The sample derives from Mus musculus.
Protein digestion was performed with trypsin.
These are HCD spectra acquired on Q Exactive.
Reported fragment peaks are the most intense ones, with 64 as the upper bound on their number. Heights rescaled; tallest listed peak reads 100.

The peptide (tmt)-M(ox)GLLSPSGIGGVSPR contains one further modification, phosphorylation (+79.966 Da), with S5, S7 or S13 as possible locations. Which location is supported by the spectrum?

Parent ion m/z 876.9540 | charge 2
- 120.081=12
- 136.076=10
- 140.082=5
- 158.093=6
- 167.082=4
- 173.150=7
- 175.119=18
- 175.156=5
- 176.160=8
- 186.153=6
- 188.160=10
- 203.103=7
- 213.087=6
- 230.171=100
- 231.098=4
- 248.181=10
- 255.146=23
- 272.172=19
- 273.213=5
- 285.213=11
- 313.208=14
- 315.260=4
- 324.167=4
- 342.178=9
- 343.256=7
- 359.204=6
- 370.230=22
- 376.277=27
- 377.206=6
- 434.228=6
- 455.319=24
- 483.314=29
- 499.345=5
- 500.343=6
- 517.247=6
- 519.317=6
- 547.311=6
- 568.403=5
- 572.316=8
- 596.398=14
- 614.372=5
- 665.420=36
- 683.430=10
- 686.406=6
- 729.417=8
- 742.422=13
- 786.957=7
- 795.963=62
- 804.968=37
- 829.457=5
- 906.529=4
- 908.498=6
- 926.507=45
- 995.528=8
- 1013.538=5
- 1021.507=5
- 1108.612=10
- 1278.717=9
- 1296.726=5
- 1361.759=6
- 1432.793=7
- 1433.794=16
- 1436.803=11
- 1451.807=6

ion(s): y9 at 829.457 and y10 at 926.507 | fits: S5 | does not fit: S7. S5 fits y6 at 572.316, y8 at 742.422 and y10 at 926.507; the alternative, S13, fails to. The modified site is S5, giving (tmt)-M(ox)GLLS(ph)PSGIGGVSPR.

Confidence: 99%
Ions assigned: [(230.171, "whole tag"), (926.507, "y10"), (483.314, "b3-CH4SO"), (255.146, "y2-NH3"), (370.230, "b2-CH4SO"), (272.172, "y2"), (175.119, "y1"), (596.398, "b4-CH4SO"), (742.422, "y8"), (1108.612, "y12-H3PO4"), (342.178, "y3-NH3"), (1278.717, "y14-H3PO4"), (572.316, "y6"), (995.528, "y11-H3PO4"), (729.417, "b5-H3PO4"), (158.093, "y1-NH3"), (519.317, "a3"), (547.311, "b3"), (377.206, "b1"), (908.498, "y10-H2O"), (434.228, "b2"), (359.204, "y3"), (829.457, "y9"), (1296.726, "b12-H3PO4")]